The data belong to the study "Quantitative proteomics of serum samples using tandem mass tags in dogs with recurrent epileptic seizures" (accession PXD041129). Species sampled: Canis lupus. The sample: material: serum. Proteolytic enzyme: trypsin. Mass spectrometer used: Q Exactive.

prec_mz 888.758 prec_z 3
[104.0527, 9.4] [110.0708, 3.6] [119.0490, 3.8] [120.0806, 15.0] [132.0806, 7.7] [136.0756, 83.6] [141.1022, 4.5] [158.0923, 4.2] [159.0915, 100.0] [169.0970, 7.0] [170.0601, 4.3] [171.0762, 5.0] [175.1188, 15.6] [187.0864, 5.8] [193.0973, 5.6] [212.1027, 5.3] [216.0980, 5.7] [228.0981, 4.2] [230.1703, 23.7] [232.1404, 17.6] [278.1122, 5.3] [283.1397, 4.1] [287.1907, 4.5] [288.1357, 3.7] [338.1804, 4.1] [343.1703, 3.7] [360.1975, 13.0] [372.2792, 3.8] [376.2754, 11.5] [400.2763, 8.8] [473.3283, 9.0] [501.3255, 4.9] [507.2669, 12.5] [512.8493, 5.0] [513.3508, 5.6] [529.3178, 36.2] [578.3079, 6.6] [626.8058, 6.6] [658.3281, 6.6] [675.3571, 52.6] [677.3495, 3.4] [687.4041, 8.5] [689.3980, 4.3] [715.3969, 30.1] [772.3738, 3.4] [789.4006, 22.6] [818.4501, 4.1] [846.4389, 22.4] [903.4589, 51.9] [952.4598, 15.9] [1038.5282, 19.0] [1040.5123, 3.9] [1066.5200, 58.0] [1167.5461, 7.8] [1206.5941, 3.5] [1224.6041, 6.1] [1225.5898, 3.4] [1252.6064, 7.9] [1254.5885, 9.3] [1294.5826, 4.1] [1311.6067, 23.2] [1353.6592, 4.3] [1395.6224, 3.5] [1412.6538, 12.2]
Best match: (tmt)-GLEWMGYWTGSTNYNPAFQGR (firm, 98%)
Molecular formula: C119[13C]4H171N30[15N]O34S; Explained intensity: 88%; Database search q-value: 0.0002; Neutral mass: 2663.252 Da
Ions assigned:
- 175.1188: y1+
- 232.1404: y2+
- 360.1975: y3+
- 507.2669: y4+
- 578.3079: y5+
- 675.3571: y6+
- 338.1804: y6++
- 789.4006: y7+
- 952.4598: y8+
- 1167.5461: y10+
- 1254.5885: y11+
- 1311.6067: y12+
- 1412.6538: y13+
- 287.1907: b1+
- 400.2763: b2+
- 529.3178: b3+
- 715.3969: b4+
- 846.4389: b5+
- 903.4589: b6+
- 1066.5200: b7+
- 1252.6064: b8+
- 1353.6592: b9+
- 158.0923: y1-NH3+
- 343.1703: y3-NH3+
- 658.3281: y6-NH3+
- 772.3738: y7-NH3+
- 1294.5826: y12-NH3+
- 1395.6224: y13-NH3+
- 372.2792: a2+
- 501.3255: a3+
- 687.4041: a4+
- 1038.5282: a7+
- 1224.6041: a8+
- 141.1022: internal-PA-CO
- 169.0970: internal-PA
- 212.1027: internal-NP
- 216.0980: internal-TN
- 278.1122: internal-NY
- 283.1397: internal-NPA
- 288.1357: internal-WT
- 104.0527: imm M
- 120.0806: imm F
- 136.0756: imm Y
- 159.0915: imm W
- 230.1703: intact tag